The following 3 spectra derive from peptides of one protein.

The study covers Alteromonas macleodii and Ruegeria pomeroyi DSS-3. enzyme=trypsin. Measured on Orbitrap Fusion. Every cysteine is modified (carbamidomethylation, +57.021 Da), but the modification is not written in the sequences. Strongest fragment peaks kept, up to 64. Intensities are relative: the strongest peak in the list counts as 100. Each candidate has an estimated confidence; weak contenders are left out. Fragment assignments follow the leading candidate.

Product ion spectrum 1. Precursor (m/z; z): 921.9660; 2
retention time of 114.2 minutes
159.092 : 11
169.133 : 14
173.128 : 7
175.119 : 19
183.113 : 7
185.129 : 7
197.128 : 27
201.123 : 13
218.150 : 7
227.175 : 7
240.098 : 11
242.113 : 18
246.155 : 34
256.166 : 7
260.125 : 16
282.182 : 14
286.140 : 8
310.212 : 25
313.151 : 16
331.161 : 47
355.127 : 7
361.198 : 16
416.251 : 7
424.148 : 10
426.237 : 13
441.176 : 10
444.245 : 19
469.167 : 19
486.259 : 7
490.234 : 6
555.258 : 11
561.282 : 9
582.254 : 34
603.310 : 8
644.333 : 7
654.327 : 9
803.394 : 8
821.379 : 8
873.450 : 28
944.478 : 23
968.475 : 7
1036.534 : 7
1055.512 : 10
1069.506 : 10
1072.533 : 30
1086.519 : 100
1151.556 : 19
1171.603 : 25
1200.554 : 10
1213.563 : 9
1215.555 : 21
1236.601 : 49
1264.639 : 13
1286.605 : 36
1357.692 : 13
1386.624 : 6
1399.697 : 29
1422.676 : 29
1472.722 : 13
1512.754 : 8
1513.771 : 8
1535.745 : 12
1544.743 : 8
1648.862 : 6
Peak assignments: 159.092: imm(W) | 175.119: y1 | 242.113: b3-H2O | 256.166: int AAI | 260.125: b3 | 313.151: b4-H2O | 331.161: b4 | 361.198: y2 | 416.251: a5 | 426.237: b5-H2O | 444.245: b5 | 490.234: y3 | 561.282: y4 | 803.394: y6 | 1069.506: y9-NH3 | 1086.519: y9 | 1215.555: y10 | 1264.639: b13-H2O | 1286.605: y11 | 1399.697: y12 | 1512.754: y13
Top hit: STAAILAEPGELEAEWR - 99%

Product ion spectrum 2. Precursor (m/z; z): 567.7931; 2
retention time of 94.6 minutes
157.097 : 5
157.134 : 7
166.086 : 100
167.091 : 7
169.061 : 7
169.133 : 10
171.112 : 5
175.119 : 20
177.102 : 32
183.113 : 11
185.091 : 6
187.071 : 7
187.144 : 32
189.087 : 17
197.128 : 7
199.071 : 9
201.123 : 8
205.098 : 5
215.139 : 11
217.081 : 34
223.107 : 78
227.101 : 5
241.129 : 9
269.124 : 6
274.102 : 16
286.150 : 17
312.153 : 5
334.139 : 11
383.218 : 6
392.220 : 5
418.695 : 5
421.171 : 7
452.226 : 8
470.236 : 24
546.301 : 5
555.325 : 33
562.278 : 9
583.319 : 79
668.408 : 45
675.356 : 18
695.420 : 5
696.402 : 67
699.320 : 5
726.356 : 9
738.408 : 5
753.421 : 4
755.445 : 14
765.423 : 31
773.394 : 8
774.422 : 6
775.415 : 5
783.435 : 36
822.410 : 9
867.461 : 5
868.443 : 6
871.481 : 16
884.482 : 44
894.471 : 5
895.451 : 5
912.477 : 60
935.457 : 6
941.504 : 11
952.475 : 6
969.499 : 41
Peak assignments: 157.097: int PS-CO | 166.086: y1 | 167.091: y1 M+1 | 169.061: int EG-H2O | 183.113: int SI-H2O | 185.091: int PS | 187.071: int EG | 189.087: int SE-CO | 199.071: int SE-H2O | 201.123: int SI | 205.098: y2-H2O | 217.081: int SE | 223.107: y2 | 227.101: int EP | 269.124: b2-NH3 | 274.102: int SEG | 286.150: b2 | 334.139: y3-H2O | 383.218: b7-H2O^2 | 392.220: b7^2 | 421.171: y4-H2O | 452.226: b4-H2O | 470.236: b4 | 555.325: a5 | 583.319: b5 | 668.408: a6 | 696.402: b6 | 755.445: a7 | 765.423: b7-H2O | 783.435: b7 | 884.482: a8 | 894.471: b8-H2O | 895.451: b8-NH3 | 912.477: b8 | 941.504: a9 | 952.475: b9-NH3 | 969.499: b9
Top hit: REPSILSEGF - 99%

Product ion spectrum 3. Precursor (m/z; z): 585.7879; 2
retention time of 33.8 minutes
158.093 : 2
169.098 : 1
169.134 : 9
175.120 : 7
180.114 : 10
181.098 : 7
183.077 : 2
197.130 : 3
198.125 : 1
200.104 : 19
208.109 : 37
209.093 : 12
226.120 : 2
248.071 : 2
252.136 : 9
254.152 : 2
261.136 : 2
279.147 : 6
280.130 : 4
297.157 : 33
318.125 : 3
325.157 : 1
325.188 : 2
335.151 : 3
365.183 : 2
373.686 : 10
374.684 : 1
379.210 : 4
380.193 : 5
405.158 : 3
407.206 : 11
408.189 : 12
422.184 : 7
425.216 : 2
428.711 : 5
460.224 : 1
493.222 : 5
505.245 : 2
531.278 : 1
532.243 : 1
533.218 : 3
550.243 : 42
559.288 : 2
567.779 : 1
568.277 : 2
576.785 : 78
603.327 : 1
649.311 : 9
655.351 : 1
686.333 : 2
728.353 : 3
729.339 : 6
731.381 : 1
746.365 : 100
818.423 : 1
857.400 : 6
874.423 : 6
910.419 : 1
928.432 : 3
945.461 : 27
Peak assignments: 158.093: y1-NH3 | 169.098: int PA | 169.134: int PV-CO | 175.120: y1 | 197.130: int PV | 198.125: a2 | 200.104: int AQ | 208.109: b2-H2O | 209.093: b2-NH3 | 226.120: b2 | 248.071: int SC | 254.152: int PVG | 279.147: b3-H2O | 280.130: b3-NH3 | 297.157: b3 | 318.125: y2-NH3 | 325.157: y6^2 | 325.188: int QPV | 335.151: y2 | 373.686: y7^2 | 405.158: y3-NH3 | 407.206: b4-H2O | 408.189: b4-NH3 | 422.184: y3 | 425.216: b4 | 428.711: y8-H2O^2 | 493.222: y4 | 505.245: b5-NH3 | 533.218: y5-NH3 | 550.243: y5 | 576.785: precursor-H2O^2 | 603.327: b6-H2O | 649.311: y6 | 728.353: y7-H2O | 729.339: y7-NH3 | 731.381: b8-H2O | 746.365: y7 | 818.423: b9-H2O | 857.400: y8-NH3 | 874.423: y8 | 928.432: y9-NH3 | 945.461: y9
Top hit: QPAQPVGASCR - 99%

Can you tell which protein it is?
Transcriptional regulator, putative (SPO1022, Q5LUN1, Ruegeria pomeroyi).

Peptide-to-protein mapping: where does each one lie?
STAAILAEPGELEAEWR (151-167), QPAQPVGASCR (402-412), REPSILSEGF (423-432).

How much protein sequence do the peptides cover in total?
That is 38 of 432 residues, so 9%.